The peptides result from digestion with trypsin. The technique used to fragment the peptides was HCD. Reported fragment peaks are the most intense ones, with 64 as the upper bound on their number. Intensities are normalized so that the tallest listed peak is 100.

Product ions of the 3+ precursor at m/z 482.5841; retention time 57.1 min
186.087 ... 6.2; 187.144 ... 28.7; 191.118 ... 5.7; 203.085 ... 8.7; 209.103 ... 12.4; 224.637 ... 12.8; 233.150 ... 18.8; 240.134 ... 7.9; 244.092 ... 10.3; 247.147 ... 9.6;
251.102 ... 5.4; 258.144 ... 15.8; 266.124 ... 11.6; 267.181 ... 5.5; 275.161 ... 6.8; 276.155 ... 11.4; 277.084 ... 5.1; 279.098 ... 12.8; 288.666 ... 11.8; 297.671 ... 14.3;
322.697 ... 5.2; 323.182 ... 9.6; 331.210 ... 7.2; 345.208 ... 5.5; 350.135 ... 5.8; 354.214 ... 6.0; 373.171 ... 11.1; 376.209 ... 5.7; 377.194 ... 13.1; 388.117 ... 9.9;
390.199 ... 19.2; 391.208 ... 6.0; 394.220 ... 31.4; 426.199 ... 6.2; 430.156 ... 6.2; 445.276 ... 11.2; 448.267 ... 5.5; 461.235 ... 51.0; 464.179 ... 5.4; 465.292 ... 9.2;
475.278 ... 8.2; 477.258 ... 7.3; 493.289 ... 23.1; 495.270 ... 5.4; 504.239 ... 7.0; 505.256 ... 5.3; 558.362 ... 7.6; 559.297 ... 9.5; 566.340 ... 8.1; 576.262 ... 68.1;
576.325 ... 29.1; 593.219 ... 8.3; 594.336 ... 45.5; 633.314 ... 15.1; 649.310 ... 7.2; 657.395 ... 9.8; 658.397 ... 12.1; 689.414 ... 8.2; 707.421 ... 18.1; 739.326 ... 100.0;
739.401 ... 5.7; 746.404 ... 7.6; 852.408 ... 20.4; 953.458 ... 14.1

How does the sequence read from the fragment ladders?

The neutral mass of the precursor (m/z 482.5841, 3+) is 1444.730 Da.

y series (read from the C-terminus; start 19.018, water plus a proton):
y2 276.155: +257.137 = a gap (could be E + K, or R + T, in either order)
y3 390.199: +114.044 = N
y4 461.235: +71.036 = A
y5 576.262: +115.027 = D
y6 739.326: +163.064 = Y
y7 852.408: +113.082 = L/I
y8 953.458: +101.050 = T
MH+ - last y ion: 492.28 = residues not identified by this step

b series, N-terminal residue first, counted from a proton (1.007):
b? 323.182: +322.175 = residues not identified by this step
b? 394.220: +71.038 = A
b? 493.289: +99.069 = V
b? 594.336: +101.047 = T
b? 707.421: +113.085 = L/I

Combined: (322.175 Da)AVTLYDAN(257.137 Da). These steps give only the mass of each gap. I and L are not distinguished.

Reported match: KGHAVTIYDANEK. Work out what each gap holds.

322.175 Da is KGH, whose residues add up to 322.175.
257.137 Da is EK, whose residues add up to 257.138.
Peptide mass: 1444.731 Da (calculated).

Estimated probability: 99%
Peak labels:
| m/z | ion |
|---|---|
| 186.087 | int AN |
| 209.103 | int HA |
| 244.092 | int NE |
| 247.147 | b5++ |
| 251.102 | int YD-CO |
| 258.144 | y2-H2O+ |
| 266.124 | int GHA |
| 276.155 | y2+ |
| 279.098 | int YD |
| 288.666 | b6-H2O++ |
| 297.671 | b6++ |
| 323.182 | b3+ |
| 345.208 | b7-H2O++ |
| 350.135 | int YDA |
| 354.214 | b7++ |
| 373.171 | y3-NH3+ |
| 376.209 | b4-H2O+ |
| 377.194 | b4-NH3+ |
| 390.199 | y3+ |
| 394.220 | b4+ |
| 430.156 | int DANE |
| 461.235 | y4+ |
| 464.179 | int YDAN |
| 465.292 | a5+ |
| 475.278 | b5-H2O+ |
| 493.289 | b5+ |
| 566.340 | a6+ |
| 576.262 | y5+ |
| 576.325 | b6-H2O+ |
| 594.336 | b6+ |
| 689.414 | b7-H2O+ |
| 707.421 | b7+ |
| 739.326 | y6+ |
| 852.408 | y7+ |
| 953.458 | y8+ |